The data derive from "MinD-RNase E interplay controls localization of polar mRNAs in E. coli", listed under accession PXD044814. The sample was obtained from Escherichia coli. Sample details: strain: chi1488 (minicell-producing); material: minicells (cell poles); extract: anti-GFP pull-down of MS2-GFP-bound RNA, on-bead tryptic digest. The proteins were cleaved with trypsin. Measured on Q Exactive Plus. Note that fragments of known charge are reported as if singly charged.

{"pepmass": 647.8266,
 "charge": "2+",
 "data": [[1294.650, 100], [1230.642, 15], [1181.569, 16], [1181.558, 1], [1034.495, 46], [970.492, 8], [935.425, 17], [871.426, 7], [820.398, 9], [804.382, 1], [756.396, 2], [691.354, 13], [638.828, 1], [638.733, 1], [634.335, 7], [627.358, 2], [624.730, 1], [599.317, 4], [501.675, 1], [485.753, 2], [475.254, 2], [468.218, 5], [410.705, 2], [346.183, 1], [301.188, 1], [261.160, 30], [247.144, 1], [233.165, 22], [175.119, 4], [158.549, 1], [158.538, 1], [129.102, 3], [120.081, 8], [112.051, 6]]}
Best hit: IFVDEGPSM[+15.9949]KR (firm, 99%)
Formula: C56H91N15O18S
Precursor error: -0.1 ppm
Explained intensity: 84%
Bonds covered: 7 of 10
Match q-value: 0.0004
Protein match: Large ribosomal subunit protein uL22 (rplV, P61177)
Location: 74-84
Order not fixed by the main ion series: P7-K10
Assignments: 120.08 (F immonium), 175.12 (y1), 233.17 (a2), 247.14 (internal FV), 261.16 (b2), 346.18 (y6++), 410.71 (y7++), 468.22 (y8++), 475.25 (b4), 627.36 (y6-CH4SO), 634.34 (y5), 638.83 (precursor-H2O++), 691.35 (y6), 756.40 (y7-CH4SO), 820.40 (y7), 871.43 (y8-CH4SO), 935.43 (y8), 970.49 (y9-CH4SO), 1034.50 (y9), 1181.56 (y10), 1294.65 (precursor)